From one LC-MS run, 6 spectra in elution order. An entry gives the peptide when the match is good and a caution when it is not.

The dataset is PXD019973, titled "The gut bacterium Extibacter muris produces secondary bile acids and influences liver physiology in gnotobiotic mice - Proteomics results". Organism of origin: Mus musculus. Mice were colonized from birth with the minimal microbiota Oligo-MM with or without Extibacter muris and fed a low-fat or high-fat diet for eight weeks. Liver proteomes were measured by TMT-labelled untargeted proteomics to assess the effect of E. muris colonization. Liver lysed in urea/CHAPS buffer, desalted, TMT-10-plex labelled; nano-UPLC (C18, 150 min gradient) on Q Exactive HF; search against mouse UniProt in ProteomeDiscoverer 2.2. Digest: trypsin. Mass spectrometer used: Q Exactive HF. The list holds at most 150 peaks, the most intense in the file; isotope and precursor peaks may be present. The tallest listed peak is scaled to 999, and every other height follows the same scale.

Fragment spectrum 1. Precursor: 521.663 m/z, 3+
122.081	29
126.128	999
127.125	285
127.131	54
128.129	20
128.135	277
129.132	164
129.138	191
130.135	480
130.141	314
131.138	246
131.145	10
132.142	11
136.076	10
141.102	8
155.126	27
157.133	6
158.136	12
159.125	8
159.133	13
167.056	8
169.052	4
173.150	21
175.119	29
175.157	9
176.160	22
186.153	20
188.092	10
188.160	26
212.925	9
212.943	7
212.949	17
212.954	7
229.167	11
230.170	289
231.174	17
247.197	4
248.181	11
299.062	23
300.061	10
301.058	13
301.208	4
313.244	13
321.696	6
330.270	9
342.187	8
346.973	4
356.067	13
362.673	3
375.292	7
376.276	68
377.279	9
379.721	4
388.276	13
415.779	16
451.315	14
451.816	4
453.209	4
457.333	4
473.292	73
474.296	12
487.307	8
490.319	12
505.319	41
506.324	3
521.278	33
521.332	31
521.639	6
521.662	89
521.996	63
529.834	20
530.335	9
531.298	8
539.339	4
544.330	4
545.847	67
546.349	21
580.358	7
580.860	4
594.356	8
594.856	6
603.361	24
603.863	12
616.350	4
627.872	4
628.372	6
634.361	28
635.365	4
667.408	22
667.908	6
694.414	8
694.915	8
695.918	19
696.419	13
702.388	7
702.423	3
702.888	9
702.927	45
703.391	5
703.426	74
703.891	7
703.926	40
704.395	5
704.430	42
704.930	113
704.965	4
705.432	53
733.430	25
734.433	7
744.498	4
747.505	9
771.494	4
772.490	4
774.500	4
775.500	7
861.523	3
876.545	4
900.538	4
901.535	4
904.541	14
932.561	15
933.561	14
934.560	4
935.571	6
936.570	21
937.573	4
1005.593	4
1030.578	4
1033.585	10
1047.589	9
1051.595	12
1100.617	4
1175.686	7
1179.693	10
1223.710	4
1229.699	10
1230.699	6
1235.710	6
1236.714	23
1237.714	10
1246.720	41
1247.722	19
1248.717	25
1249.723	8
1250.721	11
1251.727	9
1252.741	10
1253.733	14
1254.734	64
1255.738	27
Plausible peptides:
* K(tmt)DK(tmt)VEEK(tmt) [60%]
* (tmt)-KDK(tmt)VEEK(tmt) [35%]
Protein's organism: Mus musculus | Neutral mass: 1561.967 Da
Fragment annotation (best match): reporter ion 126.128, reporter ion 127.125, reporter ion 127.131, reporter ion 128.129, reporter ion 128.135, reporter ion 129.132, reporter ion 129.138, reporter ion 130.135, reporter ion 130.141, reporter ion 131.138, reporter ion 131.145, reporter ion 13C 132.142, intact tag 230.170, intact tag 13C 231.174, a1 330.270, y1 376.276, y1 13C 377.279, b3²⁺ 415.779, b2 473.292, b2 13C 474.296, y2-H2O 487.307, y2 505.319, y2 13C 506.324, parent³⁺ 521.662, parent³⁺ 13C 521.996, b5²⁺ 529.834, b5²⁺ 13C 530.335, y5²⁺ 545.847, y5²⁺ 13C 546.349, b6²⁺ 594.356, b6²⁺ 13C 594.856, y6²⁺ 603.361, y6²⁺ 13C 603.863, y3-H2O 616.350, y3 634.361, y3 13C 635.365, y4 733.430, y4 13C 734.433

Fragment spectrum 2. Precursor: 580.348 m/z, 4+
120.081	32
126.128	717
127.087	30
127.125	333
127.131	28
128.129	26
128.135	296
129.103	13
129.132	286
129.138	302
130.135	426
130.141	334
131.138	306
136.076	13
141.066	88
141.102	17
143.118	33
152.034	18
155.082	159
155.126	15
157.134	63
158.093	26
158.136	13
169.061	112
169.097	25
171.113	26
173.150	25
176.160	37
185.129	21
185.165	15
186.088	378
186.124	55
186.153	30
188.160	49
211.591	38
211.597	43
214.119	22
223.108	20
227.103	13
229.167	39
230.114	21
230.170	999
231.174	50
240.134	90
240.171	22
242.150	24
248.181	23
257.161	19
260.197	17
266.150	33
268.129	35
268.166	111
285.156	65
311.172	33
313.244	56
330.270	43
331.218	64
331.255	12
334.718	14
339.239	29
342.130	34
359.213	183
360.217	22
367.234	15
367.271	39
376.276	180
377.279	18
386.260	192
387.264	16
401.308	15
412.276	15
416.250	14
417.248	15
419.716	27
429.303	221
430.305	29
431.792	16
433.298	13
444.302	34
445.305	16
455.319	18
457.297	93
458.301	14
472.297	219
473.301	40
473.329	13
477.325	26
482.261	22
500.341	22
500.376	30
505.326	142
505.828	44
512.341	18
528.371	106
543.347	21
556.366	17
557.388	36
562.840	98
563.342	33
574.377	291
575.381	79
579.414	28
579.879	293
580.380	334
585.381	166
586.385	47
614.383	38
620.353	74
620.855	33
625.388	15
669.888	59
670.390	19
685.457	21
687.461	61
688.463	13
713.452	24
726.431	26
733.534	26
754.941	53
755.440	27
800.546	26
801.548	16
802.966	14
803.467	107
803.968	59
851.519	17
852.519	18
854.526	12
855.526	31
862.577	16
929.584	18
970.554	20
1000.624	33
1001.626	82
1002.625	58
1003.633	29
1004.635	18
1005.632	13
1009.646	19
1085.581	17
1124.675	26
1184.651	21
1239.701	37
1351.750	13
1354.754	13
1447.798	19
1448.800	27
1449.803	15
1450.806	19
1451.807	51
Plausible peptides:
* ANVAK(tmt)PGLVDDFEK(tmt)K(tmt) [99%]
Calculated mass: 2317.3614 Da | Protein's organism: Mus musculus | Neutral mass: 2317.363 Da | Order not shown by the fragments: A1-N2, A4-K5
Fragment annotation: F immonium 120.081, reporter ion 126.128, reporter ion 127.125, reporter ion 127.131, reporter ion 128.129, reporter ion 128.135, reporter ion 129.132, reporter ion 129.138, reporter ion 130.135, reporter ion 130.141, reporter ion 131.138, a2 158.093, b2-NH3 169.061, b2 186.088, intact tag 230.170, intact tag 13C 231.174, a3 257.161, b3-NH3 268.129, internal PGL 268.166, b3 285.156, internal PGLV 367.234, y2²⁺ 367.271, y1 376.276, y1 13C 377.279, y3²⁺ 431.792, internal PGLVD 482.261, y4²⁺ 505.326, y4²⁺ 13C 505.828, internal K(tmt)PG 512.341, internal VAK(tmt) 528.371, y5²⁺ 562.840, y5²⁺ 13C 563.342, y6²⁺ 620.353, y6²⁺ 13C 620.855, y7²⁺ 669.888, y7²⁺ 13C 670.390, a5 685.457, b5 713.452, y8²⁺ 726.431, y2 733.534, y9²⁺ 754.941, y9²⁺ 13C 755.440, y10²⁺ 803.467, y10²⁺ 13C 803.968, y3 862.577, y4 1009.646, y5 1124.675, y6 1239.701

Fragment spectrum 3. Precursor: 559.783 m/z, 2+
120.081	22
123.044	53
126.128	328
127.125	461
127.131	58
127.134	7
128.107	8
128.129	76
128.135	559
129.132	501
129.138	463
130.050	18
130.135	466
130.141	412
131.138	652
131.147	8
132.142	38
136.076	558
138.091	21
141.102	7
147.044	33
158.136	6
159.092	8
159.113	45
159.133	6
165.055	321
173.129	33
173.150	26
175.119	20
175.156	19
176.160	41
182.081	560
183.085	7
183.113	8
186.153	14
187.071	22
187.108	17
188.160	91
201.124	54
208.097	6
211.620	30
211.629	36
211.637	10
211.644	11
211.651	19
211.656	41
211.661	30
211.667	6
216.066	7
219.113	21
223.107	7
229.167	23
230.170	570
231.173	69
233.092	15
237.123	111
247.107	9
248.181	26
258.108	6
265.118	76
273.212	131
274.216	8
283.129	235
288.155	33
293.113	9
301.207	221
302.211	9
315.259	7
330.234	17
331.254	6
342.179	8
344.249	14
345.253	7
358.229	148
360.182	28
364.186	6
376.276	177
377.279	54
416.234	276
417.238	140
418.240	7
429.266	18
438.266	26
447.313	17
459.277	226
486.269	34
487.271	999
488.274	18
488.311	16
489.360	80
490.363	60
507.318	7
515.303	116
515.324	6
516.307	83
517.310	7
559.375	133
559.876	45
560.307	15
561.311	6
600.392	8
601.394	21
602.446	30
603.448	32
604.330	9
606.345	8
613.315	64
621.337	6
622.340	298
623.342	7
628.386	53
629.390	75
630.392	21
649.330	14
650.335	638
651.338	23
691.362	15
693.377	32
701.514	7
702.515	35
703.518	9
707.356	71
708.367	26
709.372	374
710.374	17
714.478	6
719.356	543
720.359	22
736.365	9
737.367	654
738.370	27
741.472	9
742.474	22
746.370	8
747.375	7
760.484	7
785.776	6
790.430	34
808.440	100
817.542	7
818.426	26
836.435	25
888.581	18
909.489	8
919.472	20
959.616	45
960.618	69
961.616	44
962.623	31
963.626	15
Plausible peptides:
* (tmt)-AGEYSVTY [99%]
Calculated mass: 1117.5494 Da | Neutral mass: 1117.551 Da | Order not shown by the fragments: none
Fragment annotation: reporter ion 126.128, reporter ion 127.125, reporter ion 127.131, reporter ion 127.134, reporter ion 128.129, reporter ion 128.135, reporter ion 129.132, reporter ion 129.138, reporter ion 130.135, reporter ion 130.141, reporter ion 131.138, reporter ion 131.147, reporter ion 13C 132.142, Y immonium 136.076, internal SV-CO 159.113, internal VT-CO 173.129, y1 182.081, y1 13C 183.085, internal VT-H2O 183.113, internal GE 187.071, internal SV 187.108, internal VT 201.124, intact tag 230.170, intact tag 13C 231.173, y2-H2O 265.118, a1 273.212, a1 13C 274.216, y2 283.129, internal SVT 288.155, internal EY 293.113, b1 301.207, b1 13C 302.211, a2 330.234, b2 358.229, y3-H2O 364.186, a3 459.277, b3 487.271, b3 13C 488.274, a4 622.340, a4 13C 623.342, b4 650.335, b4 13C 651.338, a5 709.372, a5 13C 710.374, b5-H2O 719.356, b5-H2O 13C 720.359, b5 737.367, b5 13C 738.370, a6 808.440, b6-H2O 818.426, b6 836.435, b7-H2O 919.472

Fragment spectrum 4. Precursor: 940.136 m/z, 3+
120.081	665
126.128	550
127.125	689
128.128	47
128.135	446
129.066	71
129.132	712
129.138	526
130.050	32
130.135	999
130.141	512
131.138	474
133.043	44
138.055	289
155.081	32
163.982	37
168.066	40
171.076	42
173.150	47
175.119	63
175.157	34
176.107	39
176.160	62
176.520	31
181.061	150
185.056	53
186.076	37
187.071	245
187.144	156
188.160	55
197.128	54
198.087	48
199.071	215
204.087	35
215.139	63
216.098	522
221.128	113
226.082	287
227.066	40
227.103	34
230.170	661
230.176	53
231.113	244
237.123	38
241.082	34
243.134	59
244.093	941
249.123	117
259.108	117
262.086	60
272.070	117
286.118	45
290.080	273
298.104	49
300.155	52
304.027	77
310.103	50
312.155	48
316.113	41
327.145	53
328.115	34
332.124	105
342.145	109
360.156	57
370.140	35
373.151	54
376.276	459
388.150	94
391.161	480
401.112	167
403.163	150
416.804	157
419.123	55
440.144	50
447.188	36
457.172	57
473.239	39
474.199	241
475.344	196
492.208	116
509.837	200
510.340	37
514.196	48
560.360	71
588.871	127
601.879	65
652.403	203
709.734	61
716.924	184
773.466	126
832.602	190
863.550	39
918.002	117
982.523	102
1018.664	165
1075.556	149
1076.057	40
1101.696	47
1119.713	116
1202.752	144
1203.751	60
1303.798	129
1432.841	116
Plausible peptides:
* NEFTLGEEC(cam)ELETM(ox)TGEK(tmt)VK(tmt) [90%]
Calculated mass: 2817.3818 Da | Protein's organism: Mus musculus | Neutral mass: 2817.386 Da | Order not shown by the fragments: N1-E2, L5-M14, G16-E17
Fragment annotation: F immonium 120.081, reporter ion 126.128, reporter ion 127.125, reporter ion 128.128, reporter ion 128.135, reporter ion 129.132, reporter ion 129.138, reporter ion 130.135, reporter ion 130.141, reporter ion 131.138, C(cam) immonium 133.043, internal GE 187.071, internal TL-CO 187.144, internal TL-H2O 197.128, internal TL 215.139, a2 216.098, internal FT-CO 221.128, b2-H2O 226.082, b2-NH3 227.066, intact tag 230.170, internal FT-H2O 231.113, internal EL 243.134, b2 244.093, internal FT 249.123, internal EC(cam)-CO 262.086, internal EC(cam)-H2O 272.070, internal EC(cam) 290.080, internal GEE-H2O 298.104, internal LGE 300.155, internal GEE 316.113, b3-H2O 373.151, y1 376.276, b3 391.161, internal EEC(cam)-H2O 401.112, internal C(cam)EL 403.163, y3²⁺ 416.804, internal EEC(cam) 419.123, b4-H2O 474.199, y2 475.344, b4 492.208, y5²⁺ 509.837, y5²⁺ 13C 510.340, y6²⁺ 560.360, y3 832.602, y5 1018.664, y6-H2O 1101.696, y6 1119.713, y7-CH4SO 1202.752, y7-CH4SO 13C 1203.751, y8-CH4SO 1303.798, y9-CH4SO 1432.841

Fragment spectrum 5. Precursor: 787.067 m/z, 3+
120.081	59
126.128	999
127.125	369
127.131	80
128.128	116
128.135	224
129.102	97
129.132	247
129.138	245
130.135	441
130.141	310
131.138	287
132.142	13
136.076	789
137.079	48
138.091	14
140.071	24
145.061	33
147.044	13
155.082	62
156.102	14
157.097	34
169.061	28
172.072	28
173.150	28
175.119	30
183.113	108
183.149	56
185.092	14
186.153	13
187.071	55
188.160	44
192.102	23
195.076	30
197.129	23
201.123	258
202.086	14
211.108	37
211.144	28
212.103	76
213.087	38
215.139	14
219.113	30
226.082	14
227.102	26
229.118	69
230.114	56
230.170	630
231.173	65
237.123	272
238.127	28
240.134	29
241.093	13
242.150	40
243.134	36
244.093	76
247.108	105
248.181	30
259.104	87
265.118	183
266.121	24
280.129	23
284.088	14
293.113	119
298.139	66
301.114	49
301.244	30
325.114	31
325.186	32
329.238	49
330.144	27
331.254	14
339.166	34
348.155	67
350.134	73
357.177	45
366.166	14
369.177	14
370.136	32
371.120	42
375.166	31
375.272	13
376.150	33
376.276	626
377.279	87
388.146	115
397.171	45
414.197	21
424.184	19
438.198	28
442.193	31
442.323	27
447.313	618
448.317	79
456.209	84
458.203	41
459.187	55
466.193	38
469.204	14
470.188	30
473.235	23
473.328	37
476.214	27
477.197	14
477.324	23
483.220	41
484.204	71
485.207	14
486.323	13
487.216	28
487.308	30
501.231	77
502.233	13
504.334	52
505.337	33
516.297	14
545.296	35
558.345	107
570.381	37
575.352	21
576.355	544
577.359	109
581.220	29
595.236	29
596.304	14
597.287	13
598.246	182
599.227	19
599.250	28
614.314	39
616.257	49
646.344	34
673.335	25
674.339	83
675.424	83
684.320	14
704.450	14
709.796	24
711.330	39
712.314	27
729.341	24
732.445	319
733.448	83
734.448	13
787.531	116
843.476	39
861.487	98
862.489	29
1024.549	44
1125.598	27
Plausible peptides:
* EVSGNELIQTYTYEGVEAK(tmt) [99%]
Calculated mass: 2358.1794 Da | Protein's organism: Mus musculus | Neutral mass: 2358.179 Da | Order not shown by the fragments: E1-V2, S3-N5, I8-Y11
Fragment annotation: reporter ion 126.128, reporter ion 127.125, reporter ion 127.131, reporter ion 128.128, reporter ion 128.135, internal GV-CO 129.102, reporter ion 129.132, reporter ion 129.138, reporter ion 130.135, reporter ion 130.141, reporter ion 131.138, reporter ion 13C 132.142, Y immonium 136.076, Y immonium 13C 137.079, internal SG 145.061, internal GV 157.097, internal EG-H2O 169.061, internal GN 172.072, internal EG 187.071, a2 201.123, b2-H2O 211.108, internal QT-H2O 212.103, internal EL-CO 215.139, internal NE-H2O 226.082, b2 229.118, internal QT 230.114, intact tag 230.170, intact tag 13C 231.173, internal TY-CO 237.123, internal TY-CO 13C 238.127, internal SGN-H2O 241.093, internal IQ 242.150, internal EL 243.134, internal NE 244.093, internal TY-H2O 247.108, internal SGN 259.104, internal TY 265.118, internal TY 13C 266.121, internal YE 293.113, b3-H2O 298.139, internal GNE 301.114, internal NEL-H2O 339.166, internal TYT-H2O 348.155, internal YEG 350.134, internal NEL 357.177, internal TYT 366.166, y1 376.276, y1 13C 377.279, internal SGNE 388.146, internal GNEL 414.197, y2 447.313, y2 13C 448.317, b5-H2O 469.204, b5-NH3 470.188, b5 487.216, y3-H2O 558.345, y3 576.355, y3 13C 577.359, b6-H2O 598.246, b6-NH3 599.227, b6-H2O 13C 599.250, b6 616.257, y4 675.424, b7-H2O 711.330, b7-NH3 712.314, b7 729.341, y5 732.445, y5 13C 733.448, y5 13C2 734.448, y6-H2O 843.476, y6 861.487, y6 13C 862.489, y7 1024.549, y8 1125.598

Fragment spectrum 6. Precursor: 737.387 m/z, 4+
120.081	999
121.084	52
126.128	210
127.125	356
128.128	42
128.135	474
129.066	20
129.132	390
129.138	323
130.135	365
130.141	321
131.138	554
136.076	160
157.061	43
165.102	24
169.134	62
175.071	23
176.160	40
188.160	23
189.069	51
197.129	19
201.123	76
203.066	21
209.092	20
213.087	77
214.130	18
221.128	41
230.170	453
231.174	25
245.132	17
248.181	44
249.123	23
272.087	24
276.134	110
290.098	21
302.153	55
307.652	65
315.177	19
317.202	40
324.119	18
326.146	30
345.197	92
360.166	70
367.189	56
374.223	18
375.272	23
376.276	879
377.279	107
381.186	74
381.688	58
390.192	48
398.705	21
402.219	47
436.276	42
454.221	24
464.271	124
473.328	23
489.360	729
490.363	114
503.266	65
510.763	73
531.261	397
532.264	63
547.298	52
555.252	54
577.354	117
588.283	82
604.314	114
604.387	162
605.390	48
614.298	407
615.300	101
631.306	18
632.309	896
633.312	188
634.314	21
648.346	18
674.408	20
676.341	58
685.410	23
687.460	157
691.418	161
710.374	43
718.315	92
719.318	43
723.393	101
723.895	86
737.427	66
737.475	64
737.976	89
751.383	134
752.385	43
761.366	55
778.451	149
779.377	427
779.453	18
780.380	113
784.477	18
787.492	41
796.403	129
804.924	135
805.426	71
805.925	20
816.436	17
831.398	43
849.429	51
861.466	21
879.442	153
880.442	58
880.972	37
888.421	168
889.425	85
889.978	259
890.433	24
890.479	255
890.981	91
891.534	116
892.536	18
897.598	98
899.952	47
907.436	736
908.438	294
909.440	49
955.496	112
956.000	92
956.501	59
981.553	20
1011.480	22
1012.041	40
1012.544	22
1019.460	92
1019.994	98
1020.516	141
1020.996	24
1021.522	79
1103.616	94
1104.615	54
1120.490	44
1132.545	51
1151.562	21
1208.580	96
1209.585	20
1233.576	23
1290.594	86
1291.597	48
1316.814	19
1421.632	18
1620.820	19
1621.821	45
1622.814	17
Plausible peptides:
* (tmt)-DGETFQLM(ox)GLYGREPDLSSDIK(tmt) as its M+1 isotope [90%]
Calculated mass: 2944.4894 Da | Neutral mass: 2945.519 Da (M+1 peak) | Order not shown by the fragments: G12-E14, P15-D16
Fragment annotation: F immonium 120.081, F immonium 13C 121.084, reporter ion 126.128, reporter ion 127.125, reporter ion 128.128, reporter ion 128.135, reporter ion 129.132, reporter ion 129.138, reporter ion 130.135, reporter ion 130.141, reporter ion 131.138, Y immonium 136.076, internal SS-H2O 157.061, internal SS 175.071, internal LS 201.123, internal SD 203.066, internal PD 213.087, internal GR 214.130, internal TF-CO 221.128, intact tag 230.170, intact tag 13C 231.174, internal TF 249.123, internal SSD-H2O 272.087, internal FQ 276.134, internal SSD 290.098, a1 317.202, b1 345.197, a2 374.223, y1 376.276, y1 13C 377.279, b2 402.219, y2 489.360, y2 13C 490.363, a3 503.266, b3 531.261, b3 13C 532.264, a4 604.314, y3 604.387, y3 13C 605.390, b4-H2O 614.298, b4-H2O 13C 615.300, b4 632.309, b4 13C 633.312, b4 13C2 634.314, y4 691.418, y11²⁺ 723.393, y11²⁺ 13C 723.895, a5 751.383, a5 13C 752.385, b5-H2O 761.366, y5 778.451, b5 779.377, y5 13C 779.453, b5 13C 780.380, y12²⁺ 804.924, y12²⁺ 13C 805.426, y12²⁺ 13C2 805.925, y13²⁺ 861.466, a6 879.442, a6 13C 880.442, y14-H2O²⁺ 880.972, y14²⁺ 889.978, y14²⁺ 13C 890.479, y14²⁺ 13C2 890.981, y6 891.534, y6 13C 892.536, b6 907.436, b6 13C 908.438, b6 13C2 909.440, b7 1020.516, b7 13C 1021.522, y8 1103.616, y8 13C 1104.615